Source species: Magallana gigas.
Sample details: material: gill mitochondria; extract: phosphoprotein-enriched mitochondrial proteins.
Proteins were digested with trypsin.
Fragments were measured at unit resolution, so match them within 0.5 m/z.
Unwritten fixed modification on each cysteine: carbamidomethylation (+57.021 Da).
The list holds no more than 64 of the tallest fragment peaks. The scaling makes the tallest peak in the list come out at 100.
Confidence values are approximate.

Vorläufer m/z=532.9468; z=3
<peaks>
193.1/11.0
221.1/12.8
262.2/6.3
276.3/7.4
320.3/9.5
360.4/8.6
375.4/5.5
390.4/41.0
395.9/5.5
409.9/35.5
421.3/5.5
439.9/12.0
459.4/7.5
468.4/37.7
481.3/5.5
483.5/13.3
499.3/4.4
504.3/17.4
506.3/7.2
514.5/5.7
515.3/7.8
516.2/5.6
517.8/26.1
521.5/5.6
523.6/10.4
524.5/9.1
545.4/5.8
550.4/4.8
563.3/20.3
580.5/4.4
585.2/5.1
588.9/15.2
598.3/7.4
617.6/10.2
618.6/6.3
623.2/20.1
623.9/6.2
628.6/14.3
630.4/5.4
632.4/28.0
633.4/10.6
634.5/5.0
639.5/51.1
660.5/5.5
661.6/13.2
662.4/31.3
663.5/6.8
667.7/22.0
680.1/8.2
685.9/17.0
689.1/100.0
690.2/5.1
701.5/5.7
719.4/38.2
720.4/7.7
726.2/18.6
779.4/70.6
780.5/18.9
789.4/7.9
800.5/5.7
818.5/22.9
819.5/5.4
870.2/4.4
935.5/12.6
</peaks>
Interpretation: GYVTAAVGVFQEVEK
Confidence in the match: 0.99
Runners-up: none
Neutral mass: 1595.819 Da
Peak labels:
<peaks>
193.1/11.0 <a2>
221.1/12.8 <b2>
262.2/6.3 <unassigned>
276.3/7.4 <y2>
320.3/9.5 <b3>
360.4/8.6 <b8²⁺>
375.4/5.5 <unassigned>
390.4/41.0 <y6²⁺>
395.9/5.5 <unassigned>
409.9/35.5 <b9²⁺>
421.3/5.5 <b4>
439.9/12.0 <y7²⁺>
459.4/7.5 <unassigned>
468.4/37.7 <y8²⁺>
481.3/5.5 <unassigned>
483.5/13.3 <b10²⁺>
499.3/4.4 <unassigned>
504.3/17.4 <y4>
506.3/7.2 <unassigned>
514.5/5.7 <unassigned>
515.3/7.8 <unassigned>
516.2/5.6 <unassigned>
517.8/26.1 <y9²⁺>
521.5/5.6 <unassigned>
523.6/10.4 <unassigned>
524.5/9.1 <unassigned>
545.4/5.8 <unassigned>
550.4/4.8 <unassigned>
563.3/20.3 <b6>
580.5/4.4 <unassigned>
585.2/5.1 <unassigned>
588.9/15.2 <y11²⁺>
598.3/7.4 <unassigned>
617.6/10.2 <unassigned>
618.6/6.3 <unassigned>
623.2/20.1 <unassigned>
623.9/6.2 <unassigned>
628.6/14.3 <unassigned>
630.4/5.4 <unassigned>
632.4/28.0 <y5>
633.4/10.6 <y5 M+1>
634.5/5.0 <unassigned>
639.5/51.1 <y12²⁺>
660.5/5.5 <unassigned>
661.6/13.2 <b13²⁺>
662.4/31.3 <b7>
663.5/6.8 <b7 M+1>
667.7/22.0 <unassigned>
680.1/8.2 <y13-H2O²⁺>
685.9/17.0 <unassigned>
689.1/100.0 <y13²⁺>
690.2/5.1 <unassigned>
701.5/5.7 <unassigned>
719.4/38.2 <b8>
720.4/7.7 <b8 M+1>
726.2/18.6 <b14²⁺>
779.4/70.6 <y6>
780.5/18.9 <y6 M+1>
789.4/7.9 <unassigned>
800.5/5.7 <b9-H2O>
818.5/22.9 <b9>
819.5/5.4 <b9 M+1>
870.2/4.4 <unassigned>
935.5/12.6 <y8>
</peaks>